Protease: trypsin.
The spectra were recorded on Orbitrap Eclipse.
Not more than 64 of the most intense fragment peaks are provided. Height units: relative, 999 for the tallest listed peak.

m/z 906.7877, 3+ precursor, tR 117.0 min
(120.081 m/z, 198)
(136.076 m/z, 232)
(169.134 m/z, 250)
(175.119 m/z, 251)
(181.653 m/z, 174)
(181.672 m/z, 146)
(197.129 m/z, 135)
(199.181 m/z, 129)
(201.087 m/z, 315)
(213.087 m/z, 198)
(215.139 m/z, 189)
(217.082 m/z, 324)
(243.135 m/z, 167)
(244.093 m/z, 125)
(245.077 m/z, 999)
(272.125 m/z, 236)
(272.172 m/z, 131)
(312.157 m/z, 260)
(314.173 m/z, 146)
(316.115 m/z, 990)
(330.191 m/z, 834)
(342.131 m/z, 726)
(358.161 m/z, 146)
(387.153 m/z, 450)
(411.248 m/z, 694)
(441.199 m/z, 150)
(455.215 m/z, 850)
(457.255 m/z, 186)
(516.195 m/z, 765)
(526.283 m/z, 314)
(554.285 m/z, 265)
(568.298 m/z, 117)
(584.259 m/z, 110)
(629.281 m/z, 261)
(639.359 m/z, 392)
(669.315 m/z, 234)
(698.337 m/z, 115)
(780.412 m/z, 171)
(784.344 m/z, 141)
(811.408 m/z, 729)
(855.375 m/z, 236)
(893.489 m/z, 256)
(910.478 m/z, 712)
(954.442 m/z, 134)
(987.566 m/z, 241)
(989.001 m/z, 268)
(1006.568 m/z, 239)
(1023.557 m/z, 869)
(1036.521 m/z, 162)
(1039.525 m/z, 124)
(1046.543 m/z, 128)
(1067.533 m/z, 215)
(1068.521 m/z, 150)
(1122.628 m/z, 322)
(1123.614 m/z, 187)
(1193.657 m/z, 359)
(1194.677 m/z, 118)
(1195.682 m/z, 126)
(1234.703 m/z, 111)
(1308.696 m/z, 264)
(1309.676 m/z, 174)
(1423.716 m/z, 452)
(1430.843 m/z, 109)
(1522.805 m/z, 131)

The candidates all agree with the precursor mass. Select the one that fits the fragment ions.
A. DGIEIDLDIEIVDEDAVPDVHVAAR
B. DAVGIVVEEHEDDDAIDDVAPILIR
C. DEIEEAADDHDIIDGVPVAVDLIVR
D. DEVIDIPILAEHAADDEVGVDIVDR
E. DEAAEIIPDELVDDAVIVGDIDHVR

E.

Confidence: 99%
Fragment annotation: 175.12 y1; 201.09 internal EA; 213.09 internal PD; 215.14 internal EI-CO; 217.08 a2; 243.14 internal EI; 245.08 b2; 272.13 internal EAA; 314.17 internal AEI; 316.12 b3; 342.13 internal PDE; 358.16 internal DEL; 387.15 b4; 411.25 y3; 455.22 internal IPDE; 516.20 b5; 554.29 internal PDELV; 629.28 b6; 639.36 y5; 669.32 internal PDELVD; 811.41 y7; 910.48 y8; 954.44 b9; 989.00 y18^2; 1023.56 y9; 1122.63 y10; 1193.66 y11; 1308.70 y12; 1423.72 y13; 1522.81 y14